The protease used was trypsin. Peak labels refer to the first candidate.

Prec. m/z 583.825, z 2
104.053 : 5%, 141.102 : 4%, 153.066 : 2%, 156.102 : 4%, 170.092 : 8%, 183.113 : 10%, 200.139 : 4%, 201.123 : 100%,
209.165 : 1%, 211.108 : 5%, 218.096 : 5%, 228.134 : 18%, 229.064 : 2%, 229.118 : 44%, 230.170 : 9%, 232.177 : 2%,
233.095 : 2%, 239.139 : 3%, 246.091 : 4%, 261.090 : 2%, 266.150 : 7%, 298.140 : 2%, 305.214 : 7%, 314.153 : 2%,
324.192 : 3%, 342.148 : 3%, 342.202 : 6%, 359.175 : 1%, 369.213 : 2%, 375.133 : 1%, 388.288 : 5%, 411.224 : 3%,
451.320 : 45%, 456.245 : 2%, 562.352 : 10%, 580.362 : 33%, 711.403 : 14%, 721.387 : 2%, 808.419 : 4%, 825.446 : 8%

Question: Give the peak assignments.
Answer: M immonium at 104.053, int(LN-CO) at 200.139, a2 at 201.123, b2-H2O at 211.108, int(NM-CO) at 218.096, int(LN) at 228.134, b2 at 229.118, int(ME-CO) at 233.095, int(NM) at 246.091, int(ME) at 261.090, tag ion at 305.214, b3-H2O at 324.192, b3 at 342.202, int(LNM) at 359.175, int(NME) at 375.133, y1 at 451.320, b4 at 456.245, y2-H2O at 562.352, y2 at 580.362, y3 at 711.403, y4-NH3 at 808.419, y4 at 825.446

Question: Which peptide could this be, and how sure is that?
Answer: DILNMEK(+304.21) [99%]